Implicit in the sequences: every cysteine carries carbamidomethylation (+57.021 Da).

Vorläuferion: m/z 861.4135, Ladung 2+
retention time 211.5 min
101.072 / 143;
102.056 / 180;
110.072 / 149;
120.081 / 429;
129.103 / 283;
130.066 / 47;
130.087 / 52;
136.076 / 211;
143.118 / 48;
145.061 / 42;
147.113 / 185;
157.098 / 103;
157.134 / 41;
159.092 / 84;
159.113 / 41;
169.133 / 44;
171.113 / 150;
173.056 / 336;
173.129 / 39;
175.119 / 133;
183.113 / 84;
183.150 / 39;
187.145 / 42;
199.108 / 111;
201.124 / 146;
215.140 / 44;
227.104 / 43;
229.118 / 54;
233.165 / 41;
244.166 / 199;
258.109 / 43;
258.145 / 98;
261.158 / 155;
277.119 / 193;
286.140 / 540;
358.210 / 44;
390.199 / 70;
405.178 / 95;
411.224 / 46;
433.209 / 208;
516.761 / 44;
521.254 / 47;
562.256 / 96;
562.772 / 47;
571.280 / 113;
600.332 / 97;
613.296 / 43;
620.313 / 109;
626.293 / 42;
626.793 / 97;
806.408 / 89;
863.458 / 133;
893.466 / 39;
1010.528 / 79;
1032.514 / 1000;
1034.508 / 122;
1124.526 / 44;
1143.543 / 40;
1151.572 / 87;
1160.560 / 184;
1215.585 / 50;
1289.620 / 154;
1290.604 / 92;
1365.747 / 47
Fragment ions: 175.119 = y1 +R, 521.254 = y4 +NTM, 620.313 = y5 +V, 806.408 = y7 +SV, 1032.514 = y9 +PE, 516.761 = y9++, 1160.560 = y10 +Q, 1289.620 = y11 +E, 173.056 = b1 +[+43.0058]-E, 286.140 = b2 +I, 433.209 = b3 +F, 562.256 = b4 +E, 1143.543 = y10-NH3, 145.061 = a1, 258.145 = a2, 199.108 = PE-CO internal, 227.104 = PE internal, 233.165 = IF-CO internal, 258.109 = EQ internal, 261.158 = IF internal, 277.119 = FE internal, 405.178 = FEQ internal, 101.072 = imm Q, 102.056 = imm E, 120.081 = imm F
Assignment: [+43.0058]-EIFEQPESVVNTMR
Chance of being right: 99%
Formula: C73H116N20O26S
Monoisotopic mass: 1720.8090 Da
Matched intensity: 57%
Backbone bonds with an ion: 9 of 13
From protein: Glutamine--fructose-6-phosphate aminotransferase [isomerizing] 1 (GFPT1, Q06210)
Measured neutral mass: 1720.812 Da

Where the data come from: Taxon: Homo sapiens. Conditions of this sample: material: cell line; strain: TOV112DR. Cleavage enzyme: trypsin. The technique used to fragment the peptides was HCD.